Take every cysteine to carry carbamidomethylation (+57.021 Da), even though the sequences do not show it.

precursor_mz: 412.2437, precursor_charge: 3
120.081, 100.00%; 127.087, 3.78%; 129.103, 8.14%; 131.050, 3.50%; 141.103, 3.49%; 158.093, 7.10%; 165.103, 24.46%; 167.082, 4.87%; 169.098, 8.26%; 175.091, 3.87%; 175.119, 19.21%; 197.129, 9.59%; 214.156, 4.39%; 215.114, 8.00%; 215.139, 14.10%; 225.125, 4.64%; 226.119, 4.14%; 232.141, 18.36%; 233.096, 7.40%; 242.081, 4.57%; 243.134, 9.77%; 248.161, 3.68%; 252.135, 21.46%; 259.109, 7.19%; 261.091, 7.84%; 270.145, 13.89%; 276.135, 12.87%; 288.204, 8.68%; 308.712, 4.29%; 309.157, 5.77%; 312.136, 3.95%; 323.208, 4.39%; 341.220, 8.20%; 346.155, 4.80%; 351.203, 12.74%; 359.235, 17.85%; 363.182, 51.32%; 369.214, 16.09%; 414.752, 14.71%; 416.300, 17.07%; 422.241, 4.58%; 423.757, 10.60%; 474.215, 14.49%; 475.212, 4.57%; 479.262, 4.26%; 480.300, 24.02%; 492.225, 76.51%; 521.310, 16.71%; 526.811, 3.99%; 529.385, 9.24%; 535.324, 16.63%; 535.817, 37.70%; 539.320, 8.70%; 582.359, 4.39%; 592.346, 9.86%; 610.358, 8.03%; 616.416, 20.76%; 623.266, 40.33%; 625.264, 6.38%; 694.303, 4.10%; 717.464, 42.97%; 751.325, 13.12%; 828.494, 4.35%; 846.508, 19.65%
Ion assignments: imm. F (120.081), int(LE-CO) (215.139), int(LE-H2O) (225.125), int(LE) (243.134), b2-NH3 (259.109), b2 (276.135), y2 (288.204), y5 2+ (308.712), y6 2+ (359.235), y7-H2O 2+ (414.752), y3 (416.300), y7 2+ (423.757), y8 2+ (480.300), y4 (529.385), y9-H2O 2+ (535.324), y9-NH3 2+ (535.817), y5 (616.416), y6 (717.464), y7-H2O (828.494), y7 (846.508)
Proposed peptide: FQLETSLKRL, 99%
Monoisotopic mass: 1233.7081 Da; Error: +0.9 ppm; Share of listed intensity explained: 43%; Cleavages seen: 7 of 9; Order taken from the database: F1-Q2, R9-L10
Probable co-eluting peptide: PATVLGAMEMGR (3+), giving b2 (169.098), y1 (175.119), y2 (232.141), b3 (270.145), y3 (363.182), b4 (369.214), y4 (492.225), b6 (539.320), b7 (610.358), y5 (623.266), y6 (694.303), y7 (751.325)

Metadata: Organism(s): Homo sapiens. The spectra were recorded with HCD fragmentation.